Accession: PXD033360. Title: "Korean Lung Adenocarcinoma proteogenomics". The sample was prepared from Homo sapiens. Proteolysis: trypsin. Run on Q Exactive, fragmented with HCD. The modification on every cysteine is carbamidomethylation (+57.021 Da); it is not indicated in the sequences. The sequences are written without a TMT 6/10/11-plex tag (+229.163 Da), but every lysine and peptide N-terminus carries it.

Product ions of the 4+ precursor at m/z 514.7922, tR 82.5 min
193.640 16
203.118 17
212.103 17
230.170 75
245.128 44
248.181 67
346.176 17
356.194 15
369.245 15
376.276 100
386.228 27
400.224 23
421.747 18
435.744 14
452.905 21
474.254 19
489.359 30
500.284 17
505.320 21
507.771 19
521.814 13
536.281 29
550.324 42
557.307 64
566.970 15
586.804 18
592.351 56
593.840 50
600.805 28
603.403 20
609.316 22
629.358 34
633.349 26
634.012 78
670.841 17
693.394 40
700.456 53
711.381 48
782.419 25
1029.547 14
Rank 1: RMGPGAASGGERPNLK
Certainty: high, 99%
PTMs: only the fixed ones
Precursor mass error: -0.8 ppm
Matched intensity: 62%
Bond coverage: 12 of 15
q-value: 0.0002
Protein: Ras-related protein Rab-1B (RAB1B, Q9H0U4)
Protein's organism: Homo sapiens
Order taken from the database: M2-P4, G5-A6
What each peak is: y1 = 376.276 | cleaved tag = 230.170 | b3-NH3 = 557.307 | y4 = 700.456 | y9++ = 593.840 | b5-NH3 = 711.381 | y8++ = 550.324 | y12++ = 693.394 | y10++ = 629.358 | y2 = 489.359 | b10++ = 536.281 | b11++ = 600.805 | b6-NH3 = 782.419 | b6++ = 400.224 | b12+++ = 452.905 | y3 = 603.403 | b9++ = 507.771 | b2-NH3 = 500.284 | int PN = 212.103 | b1++ = 193.640 | b5-NH3++ = 356.194 | b7++ = 435.744 | y7++ = 521.814